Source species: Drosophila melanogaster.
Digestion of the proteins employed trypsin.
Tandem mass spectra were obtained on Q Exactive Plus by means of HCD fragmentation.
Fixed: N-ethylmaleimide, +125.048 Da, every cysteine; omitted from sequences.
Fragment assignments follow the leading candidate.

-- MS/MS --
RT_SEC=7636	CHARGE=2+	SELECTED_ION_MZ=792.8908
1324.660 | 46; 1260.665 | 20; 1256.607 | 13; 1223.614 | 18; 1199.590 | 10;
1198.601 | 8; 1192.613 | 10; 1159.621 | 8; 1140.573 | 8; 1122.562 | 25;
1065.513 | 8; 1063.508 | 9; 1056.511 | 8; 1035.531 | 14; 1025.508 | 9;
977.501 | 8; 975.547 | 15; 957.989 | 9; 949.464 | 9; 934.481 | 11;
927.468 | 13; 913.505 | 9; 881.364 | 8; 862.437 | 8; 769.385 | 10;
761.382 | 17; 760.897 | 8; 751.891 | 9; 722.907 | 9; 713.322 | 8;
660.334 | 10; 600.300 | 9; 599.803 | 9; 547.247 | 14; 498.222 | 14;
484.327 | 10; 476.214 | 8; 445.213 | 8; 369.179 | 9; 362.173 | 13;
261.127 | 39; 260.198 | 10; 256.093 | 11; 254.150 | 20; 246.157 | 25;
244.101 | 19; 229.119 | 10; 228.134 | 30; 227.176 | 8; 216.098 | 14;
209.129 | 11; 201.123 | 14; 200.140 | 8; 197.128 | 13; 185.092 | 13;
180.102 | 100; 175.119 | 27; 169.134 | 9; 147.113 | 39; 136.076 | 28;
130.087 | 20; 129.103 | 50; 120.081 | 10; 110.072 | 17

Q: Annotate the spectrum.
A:
* 147.113 = y1
* 260.198 = y2
* 934.481 = y7
* 1035.531 = y8
* 1122.562 = y9
* 1223.614 = y10
* 1324.660 = y11
* 261.127 = b2
* 362.173 = b3
* 129.103 = y1-H2O
* 130.087 = y1-NH3
* 1260.665 = y11-CH4SO
* 197.128 = b2-CH4SO
* 445.213 = b4-H2O
* 760.897 = p-CH4SO(2+)

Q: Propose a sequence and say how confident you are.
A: LM(+15.99)TTSTNNWM(+15.99)LIK
Match probability: 99%

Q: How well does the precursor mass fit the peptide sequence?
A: Taking 792.8917 as the calculated m/z, the error equals -1.1 ppm.

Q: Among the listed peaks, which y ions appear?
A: y1, y2, y7, y8, y9, y10 and y11.

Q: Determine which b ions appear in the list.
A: b2 and b3.

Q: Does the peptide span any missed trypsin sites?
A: It has none.